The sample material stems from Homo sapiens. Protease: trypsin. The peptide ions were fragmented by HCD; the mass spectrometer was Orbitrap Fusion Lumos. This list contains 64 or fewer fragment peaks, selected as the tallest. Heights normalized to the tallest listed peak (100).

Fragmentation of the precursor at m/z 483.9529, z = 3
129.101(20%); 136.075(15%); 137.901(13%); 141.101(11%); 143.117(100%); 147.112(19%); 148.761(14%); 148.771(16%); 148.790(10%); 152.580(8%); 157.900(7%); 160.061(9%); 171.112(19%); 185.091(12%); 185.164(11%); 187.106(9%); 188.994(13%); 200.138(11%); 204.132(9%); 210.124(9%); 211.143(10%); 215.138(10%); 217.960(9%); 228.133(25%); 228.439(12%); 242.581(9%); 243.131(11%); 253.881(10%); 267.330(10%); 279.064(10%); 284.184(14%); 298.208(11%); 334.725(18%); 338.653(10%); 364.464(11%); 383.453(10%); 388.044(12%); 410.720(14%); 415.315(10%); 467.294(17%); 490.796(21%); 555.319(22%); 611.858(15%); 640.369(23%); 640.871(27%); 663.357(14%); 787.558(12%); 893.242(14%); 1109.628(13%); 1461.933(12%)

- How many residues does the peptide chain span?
  Its length is 13 residues.

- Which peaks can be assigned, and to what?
  y(1)	147.11
y(9)²⁺	490.80
y(10)	1109.63
y(10)²⁺	555.32
y(11)²⁺	611.86
b(1)	171.11
b(2)	228.13
b(6)	640.37
y(1)-H2O	129.10
b(2)-H2O	210.12
a(1)	143.12
a(2)	200.14

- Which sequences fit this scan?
  #1 (cam)-LGIEGLSLHNVLK - 85%

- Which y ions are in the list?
  y1, y9, y10 and y11.

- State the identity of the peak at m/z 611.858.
  It is y(11)²⁺ at m/z 611.858: the last 11 residues (IEGLSLHNVLK), charge 2+.

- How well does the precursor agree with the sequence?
  Error in ppm: +1.2 (calculated m/z 483.9523).